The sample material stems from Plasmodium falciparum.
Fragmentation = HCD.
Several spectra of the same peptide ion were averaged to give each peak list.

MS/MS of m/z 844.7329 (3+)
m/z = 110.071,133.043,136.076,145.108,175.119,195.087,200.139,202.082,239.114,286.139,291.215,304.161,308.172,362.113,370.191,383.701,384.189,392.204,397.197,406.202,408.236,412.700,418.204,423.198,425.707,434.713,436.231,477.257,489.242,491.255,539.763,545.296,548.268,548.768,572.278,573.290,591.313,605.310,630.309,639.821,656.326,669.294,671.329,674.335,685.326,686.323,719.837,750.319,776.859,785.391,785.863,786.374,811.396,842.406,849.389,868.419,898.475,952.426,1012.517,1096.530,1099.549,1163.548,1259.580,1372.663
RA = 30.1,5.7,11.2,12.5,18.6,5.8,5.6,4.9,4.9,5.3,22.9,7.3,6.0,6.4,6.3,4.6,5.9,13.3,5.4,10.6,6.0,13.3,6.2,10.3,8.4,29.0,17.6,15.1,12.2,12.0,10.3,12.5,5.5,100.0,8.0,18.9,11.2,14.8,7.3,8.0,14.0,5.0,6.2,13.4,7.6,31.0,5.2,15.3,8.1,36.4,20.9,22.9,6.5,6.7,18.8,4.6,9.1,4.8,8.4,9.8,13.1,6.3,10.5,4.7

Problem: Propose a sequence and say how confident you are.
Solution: [iTRAQ4plex]-YGAHTHGIDIC[Carbamidomethyl]SNIVNM[Oxidation]ANER (prob. 0.99)

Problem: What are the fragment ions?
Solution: 175.119 y(1), 304.161 y(2), 418.204 y(3), 489.242 y(4), 750.319 y(6), 849.389 y(7), 1163.548 y(10), 308.172 b(1), 436.231 b(3), 573.290 b(4), 674.335 b(5), 811.396 b(6), 406.202 b(6)^2, 868.419 b(7), 434.713 b(7)^2, 491.255 b(8)^2, 1096.530 b(9), 548.768 b(9)^2, 605.310 b(10)^2, 685.326 b(11)^2, 785.863 b(13)^2, 842.406 b(14)^2, 572.278 y(5)-CH4SO, 686.323 y(6)-CH4SO, 785.391 y(7)-CH4SO, 898.475 y(8)-CH4SO, 1012.517 y(9)-CH4SO, 1099.549 y(10)-CH4SO, 1259.580 y(11)-CH4SO, 1372.663 y(12)-CH4SO, 656.326 b(5)-H2O, 397.197 b(6)-H2O^2, 425.707 b(7)-H2O^2, 539.763 b(9)-H2O^2, 719.837 b(12)-H2O^2, 776.859 b(13)-H2O^2, 408.236 a(3), 545.296 a(4), 195.087 internal HG, 202.082 internal SN, 239.114 internal HT, 286.139 internal GID, 362.113 internal C[Carbamidomethyl]SN, 423.198 internal HGID, 110.071 immonium H, 133.043 immonium C(cam), 136.076 immonium Y, 145.108 whole tag, 786.374 b(13)^2+i

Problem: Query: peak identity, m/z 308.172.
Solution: At m/z 308.172: b(1), corresponding to the first residue (Y), charge 1+.

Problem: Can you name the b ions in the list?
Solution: b1, b3, b4, b5, b6, b7, b8, b9, b10, b11, b13 and b14.

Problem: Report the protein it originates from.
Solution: Phosphoethanolamine N-methyltransferase (PMT, Q8IDQ9), residues 77 to 97.

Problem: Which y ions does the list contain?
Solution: y1, y2, y3, y4, y6, y7 and y10.